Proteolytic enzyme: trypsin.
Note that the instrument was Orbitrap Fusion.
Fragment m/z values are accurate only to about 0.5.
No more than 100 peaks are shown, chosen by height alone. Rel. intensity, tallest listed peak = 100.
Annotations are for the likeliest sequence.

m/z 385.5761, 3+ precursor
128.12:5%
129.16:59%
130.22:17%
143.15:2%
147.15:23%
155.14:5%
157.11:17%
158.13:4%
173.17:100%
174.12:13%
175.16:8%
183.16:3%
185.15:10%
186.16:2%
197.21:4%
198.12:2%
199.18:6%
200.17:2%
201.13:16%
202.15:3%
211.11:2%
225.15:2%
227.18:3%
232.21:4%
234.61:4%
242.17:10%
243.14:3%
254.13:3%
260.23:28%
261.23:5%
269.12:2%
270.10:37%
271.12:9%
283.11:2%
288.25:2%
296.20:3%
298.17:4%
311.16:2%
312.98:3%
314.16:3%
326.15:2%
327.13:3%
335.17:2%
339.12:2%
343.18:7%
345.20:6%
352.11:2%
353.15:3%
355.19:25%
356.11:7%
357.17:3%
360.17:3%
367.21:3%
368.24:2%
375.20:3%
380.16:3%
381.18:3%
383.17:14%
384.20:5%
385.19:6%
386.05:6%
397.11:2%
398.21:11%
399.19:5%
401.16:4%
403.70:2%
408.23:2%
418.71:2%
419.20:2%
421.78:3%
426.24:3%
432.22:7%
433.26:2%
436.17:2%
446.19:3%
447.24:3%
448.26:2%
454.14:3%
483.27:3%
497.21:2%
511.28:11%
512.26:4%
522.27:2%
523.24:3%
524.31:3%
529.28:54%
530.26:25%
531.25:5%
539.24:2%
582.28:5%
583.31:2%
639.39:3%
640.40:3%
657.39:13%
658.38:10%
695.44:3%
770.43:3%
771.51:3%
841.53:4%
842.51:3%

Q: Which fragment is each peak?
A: y1 (147.15) | y2 (260.23) | y3 (375.20) | y4 (432.22) | y5 (529.28) | y6 (657.39) | y7 (770.43) | y8 (841.53) | b2 (201.13) | b3 (314.16) | y1-H2O (129.16) | y2-H2O (242.17) | y5-H2O (511.28) | b3-H2O (296.20) | b4-H2O (367.21) | a2 (173.17) | y4 iso1 (433.26) | y5 iso1 (530.26)

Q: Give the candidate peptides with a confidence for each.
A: SLLAIKPGDIK 99%

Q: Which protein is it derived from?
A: Tetratricopeptide TPR_2 (Tery_2395, Q112G1), residues 149 to 159.

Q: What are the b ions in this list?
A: b2 and b3.

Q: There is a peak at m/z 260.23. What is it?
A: The identity of the m/z 260.23 peak is y2: the last 2 residues (IK), charge 1+.